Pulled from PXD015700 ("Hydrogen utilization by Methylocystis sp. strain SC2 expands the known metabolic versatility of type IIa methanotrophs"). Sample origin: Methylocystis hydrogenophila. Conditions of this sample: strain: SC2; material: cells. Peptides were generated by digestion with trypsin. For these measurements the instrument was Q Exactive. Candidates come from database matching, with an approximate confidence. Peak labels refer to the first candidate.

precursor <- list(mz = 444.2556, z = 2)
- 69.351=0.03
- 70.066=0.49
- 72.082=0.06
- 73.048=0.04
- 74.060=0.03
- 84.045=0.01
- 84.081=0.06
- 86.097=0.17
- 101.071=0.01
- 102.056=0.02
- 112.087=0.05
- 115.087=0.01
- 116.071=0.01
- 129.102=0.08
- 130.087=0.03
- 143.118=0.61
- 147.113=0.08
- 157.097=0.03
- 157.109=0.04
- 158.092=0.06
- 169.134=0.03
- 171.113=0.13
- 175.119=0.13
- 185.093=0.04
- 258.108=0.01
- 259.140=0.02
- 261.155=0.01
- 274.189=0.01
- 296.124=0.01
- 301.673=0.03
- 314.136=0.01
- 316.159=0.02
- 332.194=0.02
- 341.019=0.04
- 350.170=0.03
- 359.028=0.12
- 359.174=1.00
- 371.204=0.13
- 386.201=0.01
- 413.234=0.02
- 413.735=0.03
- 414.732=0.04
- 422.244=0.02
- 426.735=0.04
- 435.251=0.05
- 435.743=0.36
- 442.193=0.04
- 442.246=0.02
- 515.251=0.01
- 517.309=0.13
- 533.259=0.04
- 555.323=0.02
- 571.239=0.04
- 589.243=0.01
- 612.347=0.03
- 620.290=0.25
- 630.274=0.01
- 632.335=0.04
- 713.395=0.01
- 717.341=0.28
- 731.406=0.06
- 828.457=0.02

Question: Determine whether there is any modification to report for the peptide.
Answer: No reportable modification.

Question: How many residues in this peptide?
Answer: Length: 8 residues.

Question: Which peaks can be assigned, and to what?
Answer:
y1: 175.119
y5: 517.309
y6: 632.335
y7: 731.406
b3: 371.204
b4: 442.246
b5: 555.323
b6: 612.347
b7: 713.395
y1-18: 157.109
y1-17: 158.092
y2-17: 259.140
y3-17: 316.159
prec-18^2: 435.251
prec-17^2: 435.743
imm(V): 72.082
imm(T): 74.060
imm(L/I): 86.097
imm(R-17): 112.087

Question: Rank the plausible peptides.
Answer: RVDALGTR (confidence 0.99)

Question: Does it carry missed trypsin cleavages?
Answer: Count: 1. Location: after R1.

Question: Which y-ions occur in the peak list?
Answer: y1, y5, y6 and y7.